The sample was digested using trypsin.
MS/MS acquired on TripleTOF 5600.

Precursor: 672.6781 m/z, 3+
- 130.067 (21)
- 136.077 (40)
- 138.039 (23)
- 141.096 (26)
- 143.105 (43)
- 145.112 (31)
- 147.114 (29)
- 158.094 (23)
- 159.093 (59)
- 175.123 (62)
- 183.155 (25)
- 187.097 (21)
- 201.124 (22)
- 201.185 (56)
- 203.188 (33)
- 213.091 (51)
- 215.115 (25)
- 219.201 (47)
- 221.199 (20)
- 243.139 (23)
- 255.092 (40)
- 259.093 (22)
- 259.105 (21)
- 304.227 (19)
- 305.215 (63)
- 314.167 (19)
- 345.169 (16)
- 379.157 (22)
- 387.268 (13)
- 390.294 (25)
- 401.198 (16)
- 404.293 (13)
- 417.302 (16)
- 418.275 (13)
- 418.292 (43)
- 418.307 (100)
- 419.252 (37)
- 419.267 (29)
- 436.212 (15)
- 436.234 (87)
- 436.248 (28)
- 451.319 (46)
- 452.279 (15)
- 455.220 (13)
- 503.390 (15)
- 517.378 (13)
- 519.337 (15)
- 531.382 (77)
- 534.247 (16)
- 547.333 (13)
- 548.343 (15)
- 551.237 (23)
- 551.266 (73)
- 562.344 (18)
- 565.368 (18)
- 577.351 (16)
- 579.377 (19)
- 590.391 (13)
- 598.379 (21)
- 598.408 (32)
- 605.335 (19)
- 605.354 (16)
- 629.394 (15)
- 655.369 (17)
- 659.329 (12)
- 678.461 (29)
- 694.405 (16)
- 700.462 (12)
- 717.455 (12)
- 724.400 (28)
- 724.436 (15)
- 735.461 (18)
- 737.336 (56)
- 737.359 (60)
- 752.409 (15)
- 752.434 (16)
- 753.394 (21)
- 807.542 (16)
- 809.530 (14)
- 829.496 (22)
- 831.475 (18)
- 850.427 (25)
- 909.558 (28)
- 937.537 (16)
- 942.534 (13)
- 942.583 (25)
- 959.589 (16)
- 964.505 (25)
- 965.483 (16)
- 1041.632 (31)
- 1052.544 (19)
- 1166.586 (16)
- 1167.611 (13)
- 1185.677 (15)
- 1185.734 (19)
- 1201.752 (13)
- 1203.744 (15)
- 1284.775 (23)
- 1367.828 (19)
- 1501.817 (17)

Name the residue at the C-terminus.
Arginine (R).

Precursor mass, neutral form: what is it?
2015.012 Da [(m/z − 1.00728) × 3].

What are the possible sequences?
1) (+304.21)-ILFGSDDNLWDGFGR (99%)

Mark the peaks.
y1-NH3 158.094, immonium W 159.093, y2-NH3 215.115, intact tag 305.215, b1 418.292, y4 436.234, a2 503.390, b2 531.382, y5 551.266, b3 678.461, b4-H2O 717.455, b4 735.461, y6 737.336, y7 850.427, b6 937.537, b7 1052.544, b8 1166.586

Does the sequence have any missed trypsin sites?
None were missed.

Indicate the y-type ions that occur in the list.
y4, y5, y6 and y7.